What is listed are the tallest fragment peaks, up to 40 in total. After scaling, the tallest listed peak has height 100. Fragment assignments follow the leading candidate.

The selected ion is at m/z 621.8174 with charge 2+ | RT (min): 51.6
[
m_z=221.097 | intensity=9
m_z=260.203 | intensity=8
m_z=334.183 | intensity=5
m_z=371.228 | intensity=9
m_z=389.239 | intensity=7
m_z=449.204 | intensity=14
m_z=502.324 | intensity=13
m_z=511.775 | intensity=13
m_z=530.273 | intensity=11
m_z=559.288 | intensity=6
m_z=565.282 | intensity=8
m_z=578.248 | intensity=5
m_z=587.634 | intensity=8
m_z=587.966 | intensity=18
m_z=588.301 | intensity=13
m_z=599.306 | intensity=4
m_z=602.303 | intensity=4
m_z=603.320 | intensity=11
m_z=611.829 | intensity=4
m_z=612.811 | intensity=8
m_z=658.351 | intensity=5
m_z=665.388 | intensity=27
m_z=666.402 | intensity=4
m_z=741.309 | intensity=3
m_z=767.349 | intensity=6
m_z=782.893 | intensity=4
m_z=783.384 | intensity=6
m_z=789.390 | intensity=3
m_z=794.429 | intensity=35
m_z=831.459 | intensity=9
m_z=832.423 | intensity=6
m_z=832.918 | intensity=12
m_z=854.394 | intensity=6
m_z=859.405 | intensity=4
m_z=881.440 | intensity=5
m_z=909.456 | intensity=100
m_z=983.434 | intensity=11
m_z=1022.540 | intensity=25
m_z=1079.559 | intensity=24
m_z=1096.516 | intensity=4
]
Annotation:
| m/z | ion |
|---|---|
| 389.24 | y3 |
| 502.32 | y4 |
| 665.39 | y5 |
| 794.43 | y6 |
| 909.46 | y7 |
| 1022.54 | y8 |
| 511.78 | y8²⁺ |
| 1079.56 | y9 |
| 449.20 | b4 |
| 578.25 | b5 |
| 741.31 | b6 |
| 854.39 | b7 |
| 983.43 | b8 |
| 1096.52 | b9 |
| 371.23 | y3-H2O |
| 612.81 | parent-H2O²⁺ |
Sequence: YGIDEYLELK
Est. probability: 99%
Other possibilities: none
Monoisotopic mass: 1241.6180 Da
Mass error: +1.8 ppm
Intensity explained: 64%
Bonds covered: 9 of 9
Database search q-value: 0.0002
From protein: Succinate-semialdehyde dehydrogenase, mitochondrial (ALDH5A1, P51649)
Protein positions: 519-528
Observed mass: 1241.620 Da

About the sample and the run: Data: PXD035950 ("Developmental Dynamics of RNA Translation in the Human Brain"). Sample from Homo sapiens. The proteins were cleaved with trypsin. Run on LTQ Orbitrap Velos, fragmented with CID.